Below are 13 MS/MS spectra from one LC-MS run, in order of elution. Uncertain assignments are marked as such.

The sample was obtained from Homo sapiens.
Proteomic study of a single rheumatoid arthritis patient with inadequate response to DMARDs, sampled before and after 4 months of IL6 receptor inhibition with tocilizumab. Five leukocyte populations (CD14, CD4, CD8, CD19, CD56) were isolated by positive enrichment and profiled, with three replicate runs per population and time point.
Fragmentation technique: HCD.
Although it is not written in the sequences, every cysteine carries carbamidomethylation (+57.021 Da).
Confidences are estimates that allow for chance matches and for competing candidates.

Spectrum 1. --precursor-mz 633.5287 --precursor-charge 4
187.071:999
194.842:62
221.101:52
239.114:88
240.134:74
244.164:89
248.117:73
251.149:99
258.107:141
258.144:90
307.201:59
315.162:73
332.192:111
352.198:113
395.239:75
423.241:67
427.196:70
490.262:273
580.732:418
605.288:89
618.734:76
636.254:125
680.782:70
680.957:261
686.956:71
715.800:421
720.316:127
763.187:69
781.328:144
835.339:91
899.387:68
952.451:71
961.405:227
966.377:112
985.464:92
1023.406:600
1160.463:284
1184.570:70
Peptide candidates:
1. DAATLHTSTAMAAQHGMDDDGTGQK with an M+1 precursor (0.90)
Peak annotations:
y3+ 332.192
y5+ 490.262
y6+ 605.288
y7+ 720.316
y8+ 835.339
y9+ 966.377
y10+ 1023.406
y11+ 1160.463
y11++ 580.732
y14++ 715.800
y15++ 781.328
y19++ 961.405
y20+++ 686.956
b2+ 187.071
b3+ 258.107
b20+++ 680.957
y2-NH3+ 258.144
y3-NH3+ 315.162
y12-NH3++ 636.254
internal HT-H2O 221.101
internal HT 239.114
internal LH 251.149
internal TLH 352.198

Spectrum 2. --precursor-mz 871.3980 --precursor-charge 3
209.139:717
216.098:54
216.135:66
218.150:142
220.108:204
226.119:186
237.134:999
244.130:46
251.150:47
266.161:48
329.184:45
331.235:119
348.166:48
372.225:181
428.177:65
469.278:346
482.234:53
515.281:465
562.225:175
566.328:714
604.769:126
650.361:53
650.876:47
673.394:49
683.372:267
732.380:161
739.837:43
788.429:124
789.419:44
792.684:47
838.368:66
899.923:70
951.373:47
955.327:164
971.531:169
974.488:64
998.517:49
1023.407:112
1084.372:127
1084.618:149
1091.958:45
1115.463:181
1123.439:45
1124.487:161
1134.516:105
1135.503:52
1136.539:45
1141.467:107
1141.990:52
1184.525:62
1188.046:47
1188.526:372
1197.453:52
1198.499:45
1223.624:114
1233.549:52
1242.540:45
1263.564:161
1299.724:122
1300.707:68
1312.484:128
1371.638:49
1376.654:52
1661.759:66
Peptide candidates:
1. HVEEDDDDELDSKLNYKPPPQK with an M+1 precursor (0.90)
Peak annotations:
y3+ 372.225
y4+ 469.278
y5+ 566.328
y8+ 971.531
y9+ 1084.618
y11+ 1299.724
y20++ 1188.046
b2+ 237.134
b8+ 955.327
b9+ 1084.372
b10+ 1197.453
b11+ 1312.484
b3-H2O+ 348.166
a2+ 209.139
internal SK 216.135
internal PQ 226.119

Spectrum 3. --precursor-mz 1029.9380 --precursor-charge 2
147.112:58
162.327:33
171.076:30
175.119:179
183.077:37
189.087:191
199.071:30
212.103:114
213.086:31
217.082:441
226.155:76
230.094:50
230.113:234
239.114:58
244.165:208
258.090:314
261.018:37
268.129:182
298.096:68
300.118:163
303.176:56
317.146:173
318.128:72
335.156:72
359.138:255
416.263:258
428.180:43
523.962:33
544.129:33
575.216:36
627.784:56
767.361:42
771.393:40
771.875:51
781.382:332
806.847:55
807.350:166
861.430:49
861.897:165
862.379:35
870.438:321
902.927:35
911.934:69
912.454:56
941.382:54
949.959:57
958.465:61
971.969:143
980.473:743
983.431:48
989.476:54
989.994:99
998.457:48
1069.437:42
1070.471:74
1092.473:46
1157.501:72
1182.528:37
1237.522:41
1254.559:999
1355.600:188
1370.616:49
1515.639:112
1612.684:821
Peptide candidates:
1. SETQPCTPSSSDYSDLQR with an M+1 precursor (0.90)
Peak annotations:
y1+ 175.119
y2+ 303.176
y3+ 416.263
y6+ 781.382
y8+ 983.431
y9+ 1070.471
y10+ 1157.501
y11+ 1254.559
y11++ 627.784
y12+ 1355.600
y13+ 1515.639
y14+ 1612.684
y14++ 806.847
b2+ 217.082
b3+ 318.128
y11-NH3+ 1237.522
b2-H2O+ 199.071
b3-H2O+ 300.118
b4-H2O+ 428.180
a2+ 189.087
internal TQ-H2O 212.103
internal PC-CO 230.094
internal TQ 230.113
internal PC 258.090
internal PCT 359.138
y14++ 13C 807.350

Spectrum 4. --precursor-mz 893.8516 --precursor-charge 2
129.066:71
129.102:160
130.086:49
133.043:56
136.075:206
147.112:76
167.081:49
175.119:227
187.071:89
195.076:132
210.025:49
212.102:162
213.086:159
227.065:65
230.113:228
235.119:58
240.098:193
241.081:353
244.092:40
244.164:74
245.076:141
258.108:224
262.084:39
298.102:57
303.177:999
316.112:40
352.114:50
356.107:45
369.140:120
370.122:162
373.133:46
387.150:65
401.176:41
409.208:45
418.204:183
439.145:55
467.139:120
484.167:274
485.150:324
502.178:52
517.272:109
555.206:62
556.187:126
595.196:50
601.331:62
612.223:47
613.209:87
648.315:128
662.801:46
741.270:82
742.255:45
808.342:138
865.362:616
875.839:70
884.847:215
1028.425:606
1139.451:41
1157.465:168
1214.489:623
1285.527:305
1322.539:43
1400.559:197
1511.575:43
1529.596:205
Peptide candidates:
1. QEEDAGEYGCMVDGAR (0.99)
Peak annotations:
y1+ 175.119
y3+ 303.177
y4+ 418.204
y5+ 517.272
y6+ 648.315
y7+ 808.342
y8+ 865.362
y9+ 1028.425
y10+ 1157.465
y11+ 1214.489
y12+ 1285.527
y13+ 1400.559
y14+ 1529.596
b2+ 258.108
b3+ 387.150
b4+ 502.178
y4-NH3+ 401.176
y10-H2O+ 1139.451
y14-H2O+ 1511.575
b2-H2O+ 240.098
b2-NH3+ 241.081
b3-H2O+ 369.140
b3-NH3+ 370.122
b4-H2O+ 484.167
b4-NH3+ 485.150
b5-H2O+ 555.206
b5-NH3+ 556.187
b6-H2O+ 612.223
b6-NH3+ 613.209
b7-H2O+ 741.270
b7-NH3+ 742.255
a2+ 230.113
precursor-H2O++ 884.847
internal AG 129.066
internal DA 187.071
internal ED-H2O 227.065
internal DAG 244.092
internal ED 245.076
internal EDA-H2O 298.102
internal EDA 316.112
internal EDAG 373.133
imm. C(cam) 133.043
imm. Y 136.075

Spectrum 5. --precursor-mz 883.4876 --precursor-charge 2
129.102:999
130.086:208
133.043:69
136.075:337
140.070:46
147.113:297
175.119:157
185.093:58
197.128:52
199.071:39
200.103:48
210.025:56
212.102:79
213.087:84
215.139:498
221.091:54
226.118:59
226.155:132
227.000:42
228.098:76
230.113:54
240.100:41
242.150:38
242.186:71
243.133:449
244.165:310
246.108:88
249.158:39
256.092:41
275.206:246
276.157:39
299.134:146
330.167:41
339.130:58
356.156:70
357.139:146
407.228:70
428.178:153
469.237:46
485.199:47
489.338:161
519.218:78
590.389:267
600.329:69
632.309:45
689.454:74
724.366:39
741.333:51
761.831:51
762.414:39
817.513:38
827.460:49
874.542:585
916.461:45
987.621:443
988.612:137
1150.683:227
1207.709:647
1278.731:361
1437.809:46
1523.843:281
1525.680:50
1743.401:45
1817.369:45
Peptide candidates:
1. IESGTAGYLGQVTTIKK (0.99)
Peak annotations:
y1+ 147.113
y2+ 275.206
y4+ 489.338
y5+ 590.389
y6+ 689.454
y7+ 817.513
y8+ 874.542
y9+ 987.621
y10+ 1150.683
y11+ 1207.709
y12+ 1278.731
y15+ 1523.843
y15++ 762.414
b2+ 243.133
b3+ 330.167
y1-H2O+ 129.102
y1-NH3+ 130.086
a2+ 215.139
internal GTA-H2O 212.102
internal GY 221.091
internal SGT-H2O 228.098
internal GTA 230.113
internal IK 242.186
internal SGT 246.108
imm. Y 136.075

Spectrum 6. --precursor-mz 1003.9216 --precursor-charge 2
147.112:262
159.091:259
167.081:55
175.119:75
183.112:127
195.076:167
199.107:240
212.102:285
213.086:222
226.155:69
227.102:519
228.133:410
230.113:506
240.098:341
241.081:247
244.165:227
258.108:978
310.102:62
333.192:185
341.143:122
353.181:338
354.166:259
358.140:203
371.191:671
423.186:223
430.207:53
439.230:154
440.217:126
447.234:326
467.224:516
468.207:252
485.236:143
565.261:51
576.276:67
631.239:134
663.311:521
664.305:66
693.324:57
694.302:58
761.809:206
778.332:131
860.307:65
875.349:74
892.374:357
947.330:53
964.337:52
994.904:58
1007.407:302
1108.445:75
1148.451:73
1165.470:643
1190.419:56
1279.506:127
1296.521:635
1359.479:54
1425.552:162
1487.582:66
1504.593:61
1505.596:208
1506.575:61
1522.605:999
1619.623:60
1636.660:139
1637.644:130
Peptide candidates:
1. QELNPEMGTDNDSENWK (0.99)
Peak annotations:
y1+ 147.112
y2+ 333.192
y3+ 447.234
y4+ 576.276
y5+ 663.311
y6+ 778.332
y7+ 892.374
y8+ 1007.407
y9+ 1108.445
y10+ 1165.470
y11+ 1296.521
y12+ 1425.552
y13+ 1522.605
y13++ 761.809
y14+ 1636.660
b2+ 258.108
b3+ 371.191
b4+ 485.236
y3-NH3+ 430.207
y7-NH3+ 875.349
y10-NH3+ 1148.451
y13-H2O+ 1504.593
y13-NH3+ 1505.596
y14-NH3+ 1619.623
b2-H2O+ 240.098
b2-NH3+ 241.081
b3-H2O+ 353.181
b3-NH3+ 354.166
b4-H2O+ 467.224
b4-NH3+ 468.207
b5-NH3+ 565.261
b6-H2O+ 693.324
b6-NH3+ 694.302
a2+ 230.113
precursor-H2O++ 994.904
internal PE-CO 199.107
internal NP 212.102
internal PE 227.102
internal LN 228.133
internal NPE 341.143
internal PEM 358.140
internal PEMGTD 631.239
imm. W 159.091

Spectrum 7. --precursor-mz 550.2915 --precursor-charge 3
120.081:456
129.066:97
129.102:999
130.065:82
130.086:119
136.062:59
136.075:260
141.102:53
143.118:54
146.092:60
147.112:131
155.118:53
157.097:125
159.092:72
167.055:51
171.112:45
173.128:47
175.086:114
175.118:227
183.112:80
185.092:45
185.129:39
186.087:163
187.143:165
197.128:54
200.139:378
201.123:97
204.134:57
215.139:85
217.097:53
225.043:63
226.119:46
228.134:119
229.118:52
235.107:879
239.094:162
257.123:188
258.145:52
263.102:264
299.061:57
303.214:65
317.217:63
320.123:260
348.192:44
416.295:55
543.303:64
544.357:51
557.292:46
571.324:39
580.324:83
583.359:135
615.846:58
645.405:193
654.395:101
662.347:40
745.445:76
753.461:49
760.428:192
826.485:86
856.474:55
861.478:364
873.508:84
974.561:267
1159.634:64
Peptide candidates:
1. DFGVAGQLTDTQIKR (0.99)
Peak annotations:
y1+ 175.118
y2+ 303.214
y3+ 416.295
y4+ 544.357
y5+ 645.405
y6+ 760.428
y7+ 861.478
y8+ 974.561
y10+ 1159.634
y10++ 580.324
y11++ 615.846
b2+ 263.102
b3+ 320.123
y3-NH3++ 200.139
y9-NH3++ 543.303
y10-H2O++ 571.324
a2+ 235.107
internal AG 129.066
internal GV-CO 129.102
internal VA-CO 143.118
internal GV 157.097
internal VA 171.112
internal GQ 186.087
internal LT-CO 187.143
internal LT-H2O 197.128
internal LT 215.139
internal GVA 228.134
internal AGQ 257.123
imm. F 120.081

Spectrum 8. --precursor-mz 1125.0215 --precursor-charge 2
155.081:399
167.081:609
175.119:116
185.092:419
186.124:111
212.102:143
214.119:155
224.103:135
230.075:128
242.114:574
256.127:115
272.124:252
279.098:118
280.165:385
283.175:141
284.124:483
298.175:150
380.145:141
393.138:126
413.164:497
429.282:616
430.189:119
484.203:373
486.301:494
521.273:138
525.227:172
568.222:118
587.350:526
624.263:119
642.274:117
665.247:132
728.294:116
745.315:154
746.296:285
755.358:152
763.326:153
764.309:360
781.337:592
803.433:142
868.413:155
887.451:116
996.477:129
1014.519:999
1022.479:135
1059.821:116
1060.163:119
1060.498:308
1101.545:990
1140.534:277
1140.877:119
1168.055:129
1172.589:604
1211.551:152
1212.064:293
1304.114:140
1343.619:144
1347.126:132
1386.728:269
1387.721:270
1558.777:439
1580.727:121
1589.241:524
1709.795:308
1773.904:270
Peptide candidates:
1. Q[Deamidated]ACDSKGDTLASPNSETGPGKK (0.55)
2. QACDSKGDTLASPNSETGPGKK with an M+1 precursor (0.40)
The extra dalton could be deamidation or an isotope peak.
Peak annotations (best match):
y4+ 429.282
y5+ 486.301
y6+ 587.350
y8+ 803.433
y10+ 1014.519
y11+ 1101.545
y12+ 1172.589
y14+ 1386.728
y16+ 1558.777
y18+ 1773.904
y18++ 887.451
y21++ 1060.498
internal GPG 212.102
internal ASP 256.127
internal PGK 283.175
y14+ 13C 1387.721

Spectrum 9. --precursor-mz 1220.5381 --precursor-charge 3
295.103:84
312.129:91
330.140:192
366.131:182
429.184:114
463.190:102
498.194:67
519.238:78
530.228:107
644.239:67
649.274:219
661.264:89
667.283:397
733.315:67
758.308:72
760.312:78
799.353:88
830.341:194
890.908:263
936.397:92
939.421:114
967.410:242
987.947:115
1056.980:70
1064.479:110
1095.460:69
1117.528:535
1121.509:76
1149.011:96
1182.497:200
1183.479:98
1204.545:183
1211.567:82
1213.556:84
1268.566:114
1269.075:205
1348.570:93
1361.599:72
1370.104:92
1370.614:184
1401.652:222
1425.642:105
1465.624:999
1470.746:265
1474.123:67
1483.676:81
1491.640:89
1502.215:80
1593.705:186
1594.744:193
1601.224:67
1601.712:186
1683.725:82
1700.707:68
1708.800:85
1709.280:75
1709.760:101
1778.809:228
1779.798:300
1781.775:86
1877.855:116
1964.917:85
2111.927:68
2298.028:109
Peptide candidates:
1. NQSQGYNQWQQGQFWGQKPWSQHYHQGYY with an M+1 precursor (0.45)
2. NQSQGYNQWQQ[Deamidated]GQFWGQKPWSQHYHQGYY (0.20)
3. NQSQGYNQWQ[Deamidated]QGQFWGQKPWSQHYHQGYY (0.05)
4. NQSQGYN[Deamidated]QWQQGQFWGQKPWSQHYHQGYY (0.05)
Peak annotations (best match):
y4+ 530.228
y5+ 667.283
y6+ 830.341
y7+ 967.410
y8+ 1095.460
y9+ 1182.497
y11+ 1465.624
y11++ 733.315
y12+ 1593.705
y14+ 1778.809
y15+ 1964.917
y16+ 2111.927
y18++ 1149.011
y21++ 1370.104
y25++ 1601.224
b3+ 330.140
y19-NH3++ 1204.545
y20-NH3++ 1268.566
y21-NH3++ 1361.599
y22-NH3++ 1425.642
b3-H2O+ 312.129
b5-NH3+ 498.194
b6-NH3+ 661.264
internal NQW 429.184
internal QGYN 463.190
internal GQFW 519.238
internal PWSQHY 799.353
y20-NH3++ 13C 1269.075
y21++ 13C 1370.614
y25++ 13C 1601.712
y14+ 13C 1779.798

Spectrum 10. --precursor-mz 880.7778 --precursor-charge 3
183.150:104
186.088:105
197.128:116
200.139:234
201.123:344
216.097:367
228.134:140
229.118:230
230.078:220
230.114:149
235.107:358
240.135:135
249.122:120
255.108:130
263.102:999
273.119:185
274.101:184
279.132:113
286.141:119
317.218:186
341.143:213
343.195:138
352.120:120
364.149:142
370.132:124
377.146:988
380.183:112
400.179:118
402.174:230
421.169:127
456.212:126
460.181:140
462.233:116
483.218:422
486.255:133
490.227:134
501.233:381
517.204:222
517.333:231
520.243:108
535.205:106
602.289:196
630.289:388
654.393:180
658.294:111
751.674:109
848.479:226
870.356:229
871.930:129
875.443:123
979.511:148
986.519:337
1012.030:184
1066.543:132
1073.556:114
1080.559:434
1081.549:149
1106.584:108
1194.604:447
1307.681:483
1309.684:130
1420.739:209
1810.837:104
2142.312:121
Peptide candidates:
1. FDNLQSGEVTQLLNTMGHHTVGLK with an M+1 precursor (0.85)
Peak annotations:
y3+ 317.218
y5+ 517.333
y6+ 654.393
y8+ 848.479
y9+ 979.511
y10+ 1080.559
y11+ 1194.604
y12+ 1307.681
b2+ 263.102
b3+ 377.146
b4+ 490.227
y20-H2O++ 1066.543
a2+ 235.107
a4+ 462.233
internal QSG-H2O 255.108
internal QSG 273.119
internal SGE 274.101
internal GEV 286.141
internal TQL 343.195

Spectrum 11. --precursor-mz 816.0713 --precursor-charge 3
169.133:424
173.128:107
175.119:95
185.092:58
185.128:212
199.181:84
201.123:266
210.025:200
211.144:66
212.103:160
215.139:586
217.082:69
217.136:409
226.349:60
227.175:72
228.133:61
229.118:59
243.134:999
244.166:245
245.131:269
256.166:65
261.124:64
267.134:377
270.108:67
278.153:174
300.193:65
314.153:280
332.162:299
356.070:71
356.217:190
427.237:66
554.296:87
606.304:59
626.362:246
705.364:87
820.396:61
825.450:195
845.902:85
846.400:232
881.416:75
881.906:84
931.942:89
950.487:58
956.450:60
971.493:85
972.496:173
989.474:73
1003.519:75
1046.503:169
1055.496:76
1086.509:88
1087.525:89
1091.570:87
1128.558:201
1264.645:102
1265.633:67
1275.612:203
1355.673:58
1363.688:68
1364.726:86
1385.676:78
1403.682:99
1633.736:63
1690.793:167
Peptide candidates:
1. LEILDTAGTEQFTAMRDLYMK (0.99)
Peak annotations:
y2+ 278.153
y4+ 554.296
y9+ 1128.558
y10+ 1275.612
y11+ 1403.682
y14+ 1690.793
y14++ 845.902
y15++ 881.416
y16++ 931.942
b2+ 243.134
b3+ 356.217
y2-NH3+ 261.124
y11-H2O+ 1385.676
a2+ 215.139

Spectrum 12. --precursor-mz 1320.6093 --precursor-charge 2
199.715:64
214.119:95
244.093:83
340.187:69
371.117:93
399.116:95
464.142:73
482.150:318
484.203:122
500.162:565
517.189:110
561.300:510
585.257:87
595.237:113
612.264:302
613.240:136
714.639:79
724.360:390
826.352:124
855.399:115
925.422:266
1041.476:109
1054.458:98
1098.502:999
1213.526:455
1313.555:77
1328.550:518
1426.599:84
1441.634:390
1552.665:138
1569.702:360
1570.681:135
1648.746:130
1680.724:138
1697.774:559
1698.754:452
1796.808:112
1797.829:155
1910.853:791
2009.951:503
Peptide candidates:
1. QDGDTIVNVQQIDDGWMYGTVER with an M+1 precursor (0.90)
Peak annotations:
y5+ 561.300
y6+ 724.360
y7+ 855.399
y8+ 1041.476
y9+ 1098.502
y10+ 1213.526
y11+ 1328.550
y12+ 1441.634
y13+ 1569.702
y14+ 1697.774
y15+ 1796.808
y16+ 1910.853
y17+ 2009.951
b2+ 244.093
b5+ 517.189
y13-NH3+ 1552.665
y14-NH3+ 1680.724
b4-NH3+ 399.116
b5-NH3+ 500.162
b6-H2O+ 612.264
b6-NH3+ 613.240
b8-NH3+ 826.352
b9-NH3+ 925.422
internal VN 214.119

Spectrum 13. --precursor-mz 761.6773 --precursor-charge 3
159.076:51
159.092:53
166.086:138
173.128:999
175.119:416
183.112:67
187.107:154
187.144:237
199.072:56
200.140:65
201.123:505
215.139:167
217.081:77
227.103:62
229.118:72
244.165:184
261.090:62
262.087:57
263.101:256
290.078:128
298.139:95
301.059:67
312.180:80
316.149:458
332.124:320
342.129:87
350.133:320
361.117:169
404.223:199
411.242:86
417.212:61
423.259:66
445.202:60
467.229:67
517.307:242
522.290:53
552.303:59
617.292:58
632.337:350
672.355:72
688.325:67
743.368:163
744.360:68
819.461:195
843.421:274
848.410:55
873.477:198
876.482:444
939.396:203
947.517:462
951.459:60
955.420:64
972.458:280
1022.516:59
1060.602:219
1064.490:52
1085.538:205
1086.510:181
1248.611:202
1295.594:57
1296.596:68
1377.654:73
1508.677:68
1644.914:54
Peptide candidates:
1. SLDVCEAMEYLEGNNFVHR (0.99)
Peak annotations:
y1+ 175.119
y2+ 312.180
y3+ 411.242
y5+ 672.355
y7+ 843.421
y8+ 972.458
y9+ 1085.538
y10+ 1248.611
y11+ 1377.654
y12+ 1508.677
b2+ 201.123
b3+ 316.149
y8-NH3+ 955.420
b2-H2O+ 183.112
b3-H2O+ 298.139
a2+ 173.128
internal EAM 332.124
internal CEA 361.117